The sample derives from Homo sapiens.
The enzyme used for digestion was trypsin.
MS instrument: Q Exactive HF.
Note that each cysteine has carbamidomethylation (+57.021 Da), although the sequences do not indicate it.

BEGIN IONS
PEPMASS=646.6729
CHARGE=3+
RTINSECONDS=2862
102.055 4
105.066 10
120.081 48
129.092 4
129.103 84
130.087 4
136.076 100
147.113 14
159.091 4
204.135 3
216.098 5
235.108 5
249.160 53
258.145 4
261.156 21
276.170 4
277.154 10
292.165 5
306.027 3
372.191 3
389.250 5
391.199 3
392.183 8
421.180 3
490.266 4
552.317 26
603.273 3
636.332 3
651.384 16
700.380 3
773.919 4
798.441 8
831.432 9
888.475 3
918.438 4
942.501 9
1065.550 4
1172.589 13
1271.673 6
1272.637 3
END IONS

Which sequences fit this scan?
{"YLDFKVTEGSFVYKGGK": 0.99}

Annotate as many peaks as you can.
147.113 y1; 204.135 y2; 261.156 y3; 389.250 y4; 552.317 y5; 651.384 y6; 798.441 y7; 942.501 y9; 1172.589 y11; 1271.673 y12; 636.332 y12++; 700.380 y13++; 773.919 y14++; 831.432 y15++; 277.154 b2; 392.183 b3; 129.103 y1-H2O; 130.087 y1-NH3; 249.160 a2; 235.108 internal SF; 276.170 internal FK; 292.165 internal YK; 391.199 internal DFK; 490.266 internal DFKV; 102.055 immonium E; 120.081 immonium F; 136.076 immonium Y

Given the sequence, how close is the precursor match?
A theoretical m/z of 646.6718 puts the error at +1.8 ppm.